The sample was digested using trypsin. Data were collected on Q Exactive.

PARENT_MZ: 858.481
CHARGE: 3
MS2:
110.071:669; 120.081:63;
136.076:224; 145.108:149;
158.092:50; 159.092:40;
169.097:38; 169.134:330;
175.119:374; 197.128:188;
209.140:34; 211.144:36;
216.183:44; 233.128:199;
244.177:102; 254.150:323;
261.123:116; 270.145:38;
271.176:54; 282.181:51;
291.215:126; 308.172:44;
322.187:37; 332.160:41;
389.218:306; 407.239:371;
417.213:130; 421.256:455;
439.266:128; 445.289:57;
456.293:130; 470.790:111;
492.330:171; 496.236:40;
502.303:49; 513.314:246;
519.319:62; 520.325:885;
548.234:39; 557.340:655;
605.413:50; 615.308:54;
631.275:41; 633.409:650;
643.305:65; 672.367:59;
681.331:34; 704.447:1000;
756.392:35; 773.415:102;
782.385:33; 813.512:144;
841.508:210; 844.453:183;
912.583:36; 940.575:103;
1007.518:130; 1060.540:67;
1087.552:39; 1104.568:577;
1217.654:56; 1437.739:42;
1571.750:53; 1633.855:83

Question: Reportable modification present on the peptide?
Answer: Yes. To report: an iTRAQ 4-plex tag on the N-terminus.

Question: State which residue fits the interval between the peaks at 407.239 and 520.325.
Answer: Spacing 113.086 -> leucine or isoleucine (L/I), residue mass 113.084.

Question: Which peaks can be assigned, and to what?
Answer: imm H at 110.071, imm Y at 136.076, intact tag at 145.108, y_1-NH3 at 158.092, PA internal at 169.097, VP-CO internal at 169.134, y_1 at 175.119, VP internal at 197.128, LP internal at 211.144, a_1 at 216.183, PY-CO internal at 233.128, b_1 at 244.177, PVG internal at 254.150, PY internal at 261.123, TPA internal at 270.145, y_2-NH3 at 271.176, PAI internal at 282.181, AHV internal at 308.172, IAH internal at 322.187, PYA internal at 332.160, b_2 at 407.239, PVGY internal at 417.213, b_6^2+ at 421.256, y_4-NH3 at 439.266, y_4 at 456.293, b_7^2+ at 470.790, a_3 at 492.330, b_8^2+ at 519.319, b_3 at 520.325, PYATD internal at 548.234, y_5 at 557.340, a_4 at 605.413, b_4 at 633.409, y_6 at 672.367, b_5 at 704.447, y_7-NH3 at 756.392, y_7 at 773.415, a_6 at 813.512, b_6 at 841.508, y_8 at 844.453, a_7 at 912.583, b_7 at 940.575, y_9 at 1007.518, y_10 at 1104.568, y_11 at 1217.654, y_13 at 1437.739, y_15 at 1633.855

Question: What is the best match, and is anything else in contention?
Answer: [iTRAQ4plex]-VYIIAHVPVGYLPYATDTPAIR [99%]

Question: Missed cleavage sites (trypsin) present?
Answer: Zero missed sites.

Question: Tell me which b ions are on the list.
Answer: b1, b2, b3, b4, b5, b6, b7 and b8.

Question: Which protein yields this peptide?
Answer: Cyclic GMP-AMP phosphodiesterase SMPDL3A (Smpdl3a, P70158), residues 244 to 265.

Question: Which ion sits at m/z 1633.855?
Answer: m/z 1633.855: y_15, the last 15 residues (PVGYLPYATDTPAIR), charge 1+.